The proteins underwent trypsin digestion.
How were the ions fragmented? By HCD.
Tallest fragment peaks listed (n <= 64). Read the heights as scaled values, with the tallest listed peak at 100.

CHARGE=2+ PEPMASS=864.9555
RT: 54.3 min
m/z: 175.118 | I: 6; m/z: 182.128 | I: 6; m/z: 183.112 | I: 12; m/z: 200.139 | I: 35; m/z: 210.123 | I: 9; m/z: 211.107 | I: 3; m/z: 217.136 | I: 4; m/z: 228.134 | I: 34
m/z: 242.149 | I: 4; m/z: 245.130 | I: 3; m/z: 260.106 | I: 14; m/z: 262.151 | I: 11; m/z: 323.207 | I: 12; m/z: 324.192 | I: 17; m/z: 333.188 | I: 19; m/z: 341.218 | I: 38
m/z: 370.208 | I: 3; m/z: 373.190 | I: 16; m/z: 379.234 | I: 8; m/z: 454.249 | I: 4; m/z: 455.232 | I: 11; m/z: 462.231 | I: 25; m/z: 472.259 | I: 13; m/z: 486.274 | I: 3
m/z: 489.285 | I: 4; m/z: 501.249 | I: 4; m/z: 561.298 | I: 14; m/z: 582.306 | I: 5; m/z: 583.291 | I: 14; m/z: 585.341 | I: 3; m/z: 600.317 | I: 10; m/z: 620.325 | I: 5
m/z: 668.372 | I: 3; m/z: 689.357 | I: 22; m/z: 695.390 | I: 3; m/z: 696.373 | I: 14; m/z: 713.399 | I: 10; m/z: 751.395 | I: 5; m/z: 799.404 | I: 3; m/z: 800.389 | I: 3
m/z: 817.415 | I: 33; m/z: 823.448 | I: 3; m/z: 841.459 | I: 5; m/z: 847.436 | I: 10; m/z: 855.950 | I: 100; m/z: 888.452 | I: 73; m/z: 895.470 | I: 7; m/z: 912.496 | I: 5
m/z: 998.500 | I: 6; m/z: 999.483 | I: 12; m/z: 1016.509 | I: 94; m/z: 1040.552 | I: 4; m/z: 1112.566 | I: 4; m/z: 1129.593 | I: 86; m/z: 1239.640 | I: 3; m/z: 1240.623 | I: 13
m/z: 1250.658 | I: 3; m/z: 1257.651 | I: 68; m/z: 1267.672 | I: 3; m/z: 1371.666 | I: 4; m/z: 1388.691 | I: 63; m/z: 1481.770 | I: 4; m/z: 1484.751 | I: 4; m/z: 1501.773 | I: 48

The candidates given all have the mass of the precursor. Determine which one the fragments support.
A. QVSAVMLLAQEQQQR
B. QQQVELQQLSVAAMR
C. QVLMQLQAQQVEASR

Pick C, QVLMQLQAQQVEASR. Matching b and y ions: 4 for A, 1 for B and 23 for C.

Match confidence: 99%
Identified fragments:
  175.118 y1
  200.139 a2
  210.123 b2-H2O
  211.107 b2-NH3
  217.136 int(LM-CO)
  228.134 b2
  242.149 int(QL)
  245.130 int(LM)
  260.106 int(MQ)
  262.151 y2
  323.207 b3-H2O
  324.192 b3-NH3
  333.188 y3
  341.218 b3
  370.208 int(QLQ)
  373.190 int(LMQ)
  454.249 b4-H2O
  455.232 b4-NH3
  462.231 y4
  472.259 b4
  486.274 int(LMQL)
  501.249 int(MQLQ)
  561.298 y5
  582.306 b5-H2O
  583.291 b5-NH3
  600.317 b5
  620.325 y11-H2O^2
  689.357 y6
  695.390 b6-H2O
  696.373 b6-NH3
  713.399 b6
  751.395 y13^2
  799.404 y7-H2O
  800.389 y7-NH3
  817.415 y7
  823.448 b7-H2O
  841.459 b7
  855.950 precursor-H2O^2
  888.452 y8
  895.470 b8-NH3
  912.496 b8
  998.500 y9-H2O
  999.483 y9-NH3
  1016.509 y9
  1040.552 b9
  1112.566 y10-NH3
  1129.593 y10
  1239.640 y11-H2O
  1240.623 y11-NH3
  1250.658 b11-NH3
  1257.651 y11
  1267.672 b11
  1371.666 y12-NH3
  1388.691 y12
  1484.751 y13-NH3
  1501.773 y13